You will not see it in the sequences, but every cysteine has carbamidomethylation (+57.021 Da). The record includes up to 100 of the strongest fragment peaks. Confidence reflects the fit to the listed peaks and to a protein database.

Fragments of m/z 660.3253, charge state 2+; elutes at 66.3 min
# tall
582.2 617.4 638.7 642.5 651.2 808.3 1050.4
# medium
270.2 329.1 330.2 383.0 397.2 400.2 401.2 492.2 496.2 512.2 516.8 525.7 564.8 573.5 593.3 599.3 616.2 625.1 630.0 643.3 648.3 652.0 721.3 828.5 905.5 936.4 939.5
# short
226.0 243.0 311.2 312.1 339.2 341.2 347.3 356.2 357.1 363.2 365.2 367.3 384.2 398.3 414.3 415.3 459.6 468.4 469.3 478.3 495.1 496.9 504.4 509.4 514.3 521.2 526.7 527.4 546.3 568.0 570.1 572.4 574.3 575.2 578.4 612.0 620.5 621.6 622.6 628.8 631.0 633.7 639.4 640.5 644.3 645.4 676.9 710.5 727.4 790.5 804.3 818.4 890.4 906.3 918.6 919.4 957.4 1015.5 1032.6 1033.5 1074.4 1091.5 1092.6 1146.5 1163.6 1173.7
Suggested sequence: (+43.01)-LLNQSQTETDK
Certainty: 85%
Other contenders: none of these, probability 15%
Calculated monoisotopic mass: 1318.6365 Da
Precursor mass error: -0.3 ppm
Explained intensity: 41%
Bonds covered: 7 of 10
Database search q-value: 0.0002
Protein: Oligopeptide-binding protein OppA (oppA, P24141)
Taxon: Bacillus subtilis
Precursor neutral mass: 1318.636 Da
Fragment annotation: b(2) at 270.2 | a(3) at 356.2 | y(3) at 363.2 | b(3)-NH3 at 367.3 | b(3) at 384.2 | y(4) at 492.2 | b(4) at 512.2 | y(9)-H2O++ at 516.8 | y(9)++ at 525.7 | y(5)-H2O at 575.2 | y(10)++ or b(5)-NH3 at 582.2 | y(5) at 593.3 | b(5) at 599.3 | precursor-H2O++ at 651.2 | y(6) at 721.3 | b(6) at 727.4 | y(7) at 808.3 | b(7) at 828.5 | y(8) at 936.4 | b(8)-H2O at 939.5 | b(8) at 957.4 | y(9)-NH3 at 1033.5 | y(9) at 1050.4 | y(10)-NH3 at 1146.5

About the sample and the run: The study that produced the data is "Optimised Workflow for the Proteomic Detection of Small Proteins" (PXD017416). The sample originates from Bacillus subtilis subsp. subtilis str. 168. The sample: strain: 168 trp+; material: cells; extract: Lys-C digest; method: LTQ Orbitrap Elite, CID. Precursors were fragmented using CID. Low-resolution MS/MS; allow 0.5 m/z on fragment masses.